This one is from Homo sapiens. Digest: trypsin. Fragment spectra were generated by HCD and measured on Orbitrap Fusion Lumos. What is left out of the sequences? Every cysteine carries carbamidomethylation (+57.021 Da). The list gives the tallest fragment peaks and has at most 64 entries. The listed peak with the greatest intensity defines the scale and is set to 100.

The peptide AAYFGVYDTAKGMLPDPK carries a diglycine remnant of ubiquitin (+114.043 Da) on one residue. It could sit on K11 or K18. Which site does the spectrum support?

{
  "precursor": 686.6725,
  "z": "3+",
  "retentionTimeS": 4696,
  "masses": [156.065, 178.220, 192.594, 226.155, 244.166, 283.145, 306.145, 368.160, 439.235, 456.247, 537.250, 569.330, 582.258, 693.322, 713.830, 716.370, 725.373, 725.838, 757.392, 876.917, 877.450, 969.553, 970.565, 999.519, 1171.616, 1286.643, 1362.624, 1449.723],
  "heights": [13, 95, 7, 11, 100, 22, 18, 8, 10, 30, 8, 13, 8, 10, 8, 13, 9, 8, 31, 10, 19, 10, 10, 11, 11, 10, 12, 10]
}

Position of the modification: K11. Written out: AAYFGVYDTAK(gg)GMLPDPK. Placement on K11 fits y2 at 244.166, y4 at 456.247 and y7 at 757.392; placement on K18 does not.

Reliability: confident, 99%
Ions assigned:
* 226.16 = y2-18
* 244.17 = y2
* 306.15 = b3
* 368.16 = internal YFG
* 456.25 = y4
* 569.33 = y5
* 757.39 = y7
* 1171.62 = y10
* 1286.64 = y11